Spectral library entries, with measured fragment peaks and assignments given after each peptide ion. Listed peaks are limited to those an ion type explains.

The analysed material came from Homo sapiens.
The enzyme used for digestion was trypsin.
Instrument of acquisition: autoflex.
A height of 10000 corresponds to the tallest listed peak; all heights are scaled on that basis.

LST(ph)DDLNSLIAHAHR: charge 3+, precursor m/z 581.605
• 201.124		1012 b2
• 260.637		1202 y4^2
• 352.699		797 y6^2
• 383.216		803 y3
• 452.762		1461 y8^2
• 509.774		803 y9^2
• 520.270		2605 y4
• 566.321		2056 y10^2
• 575.603		1113 precursor-18^3
• 584.197		1157 a5
• 591.306		6445 y5
• 612.188		999 b5
• 623.833		3416 y11^2
• 681.347		3562 y12^2
• 704.395		3455 y6
• 716.322		936 b13^2
• 722.865		10000 y13-98^2
• 766.376		5820 y14-98^2
• 766.881		6914 y14-98^2 M+1
• 815.367		2637 y14^2
• 815.875		2898 y14^2 M+1
• 817.479		1436 y7
• 839.333		879 b7
• 1018.554		1119 y9
Confidence: probable, 95%

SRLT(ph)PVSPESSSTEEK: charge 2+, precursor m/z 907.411
• 244.137		457 b2
• 357.223		875 b3
• 440.260		9153 b4-98
• 506.243		1339 y4
• 538.237		8360 b4
• 680.312		751 y6
• 706.358		860 a6
• 723.413		394 b7-98
• 734.357		1529 b6
• 767.335		1245 y7
• 803.380		1262 b7-18
• 858.421		10000 precursor-98^2
• 898.406		1310 precursor-18^2
• 993.434		2355 y9
• 1047.490		798 b9
• 1080.466		1052 y10
• 1203.540		385 b11-18
• 1276.580		1374 y12
• 1277.589		2087 y12 M+1
Confidence: secure, 99%

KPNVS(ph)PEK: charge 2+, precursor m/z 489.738
• 226.153		1558 b2
• 355.194		1593 y3-18
• 421.248		2689 b4-18
• 440.746		10000 precursor-98^2
• 508.290		1609 b5-98
• 703.322		2004 b6
• 752.404		3133 y7-98
• 832.359		2054 b7
Confidence: secure, 98%

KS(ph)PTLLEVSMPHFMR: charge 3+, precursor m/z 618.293
• 243.132		441 int. LE
• 344.170		1804 y5^2
• 360.686		503 b6^2
• 409.694		469 y6^2
• 453.224		1243 y3
• 493.734		561 y8-18^2
• 509.309		1163 b5-98
• 518.258		444 b9^2
• 585.638		2233 precursor-98^3
• 590.282		1921 y4
• 607.287		900 b5
• 622.389		1277 b6-98
• 623.800		1175 b11-17^2
• 623.814		472 y10^2
• 670.316		404 y5-17
• 687.336		10000 y5
• 720.370		2059 b6
• 751.428		1215 b7-98
• 779.394		1915 y13^2
• 813.895		771 y14-98^2
• 814.403		1064 y14-98^2 M+1
• 818.376		2445 y6
• 832.392		422 b7-17
• 849.411		3455 b7
• 850.491		1046 b8-98
• 905.413		6396 y7
• 937.533		428 b9-98
• 948.471		1163 b8
• 1004.468		1169 y8
• 1017.500		1320 b9-18
• 1035.514		466 b9
• 1133.527		1394 y9
• 1246.600		786 y10
• 1247.613		814 y10 M+1
Confidence: secure, 99%